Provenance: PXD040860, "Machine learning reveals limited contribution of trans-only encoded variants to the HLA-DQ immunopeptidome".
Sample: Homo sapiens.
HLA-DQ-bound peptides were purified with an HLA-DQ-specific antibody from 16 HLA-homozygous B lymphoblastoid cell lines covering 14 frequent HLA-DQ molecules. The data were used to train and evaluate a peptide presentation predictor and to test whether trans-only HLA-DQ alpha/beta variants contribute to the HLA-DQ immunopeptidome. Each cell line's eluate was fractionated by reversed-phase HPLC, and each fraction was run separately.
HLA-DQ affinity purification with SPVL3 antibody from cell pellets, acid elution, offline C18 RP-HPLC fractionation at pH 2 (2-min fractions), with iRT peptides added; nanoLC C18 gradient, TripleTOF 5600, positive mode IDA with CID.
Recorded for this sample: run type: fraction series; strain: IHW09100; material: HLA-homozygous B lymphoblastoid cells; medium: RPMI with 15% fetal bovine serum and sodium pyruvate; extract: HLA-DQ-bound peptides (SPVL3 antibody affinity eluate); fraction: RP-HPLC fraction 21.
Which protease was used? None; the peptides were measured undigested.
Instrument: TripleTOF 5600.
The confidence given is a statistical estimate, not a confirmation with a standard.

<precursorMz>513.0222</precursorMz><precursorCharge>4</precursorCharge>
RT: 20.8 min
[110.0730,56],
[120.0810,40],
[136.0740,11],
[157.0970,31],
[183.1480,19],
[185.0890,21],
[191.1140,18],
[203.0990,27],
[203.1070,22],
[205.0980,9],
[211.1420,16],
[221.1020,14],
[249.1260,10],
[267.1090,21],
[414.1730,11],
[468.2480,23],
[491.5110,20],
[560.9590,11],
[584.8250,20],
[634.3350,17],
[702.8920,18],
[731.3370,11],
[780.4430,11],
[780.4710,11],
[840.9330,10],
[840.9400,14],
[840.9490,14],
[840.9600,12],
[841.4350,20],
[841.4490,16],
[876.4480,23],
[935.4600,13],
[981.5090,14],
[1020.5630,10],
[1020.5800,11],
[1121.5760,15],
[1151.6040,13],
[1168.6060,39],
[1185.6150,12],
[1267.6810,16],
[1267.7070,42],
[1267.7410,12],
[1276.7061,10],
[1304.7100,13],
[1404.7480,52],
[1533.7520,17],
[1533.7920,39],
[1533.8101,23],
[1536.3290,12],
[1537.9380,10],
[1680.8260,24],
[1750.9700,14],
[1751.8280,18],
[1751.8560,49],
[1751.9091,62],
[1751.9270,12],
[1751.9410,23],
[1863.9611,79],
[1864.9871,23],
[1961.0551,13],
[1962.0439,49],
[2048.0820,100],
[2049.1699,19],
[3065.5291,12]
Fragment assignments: 110.0730 imm(H), 120.0810 imm(F), 157.0970 a2, 183.1480 int(PL-28), 185.0890 b2, 203.0990 y2, 211.1420 int(PL), 267.1090 int(EH), 414.1730 int(FEH), 468.2480 y5, 560.9590 y15(3+), 584.8250 y11(2+), 634.3350 y12(2+), 702.8920 y13(2+), 780.4430 y8, 840.9330 y15(2+), 876.4480 y16(2+), 981.5090 y18(2+), 1020.5630 y10-17, 1151.6040 y11-17, 1168.6060 y11, 1267.6810 y12, 1404.7480 y13, 1533.7920 y14, 1680.8260 y15, 1751.9091 y16, 1864.9871 y17, 1962.0439 y18
Proposed sequence: SPLAFEHVMTRGVRPPAPS (confident, 99%)
Mods: none
Molecular formula: C91H145N27O25S
Calculated monoisotopic mass: 2048.0626 Da
Precursor error: -1.4 ppm
Matched intensity: 50%
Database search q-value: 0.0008
Protein's organism: Homo sapiens
Precursor neutral mass: 2048.060 Da
Order taken from the database: M9-R11, G12-R14, P15-A17, P18-S19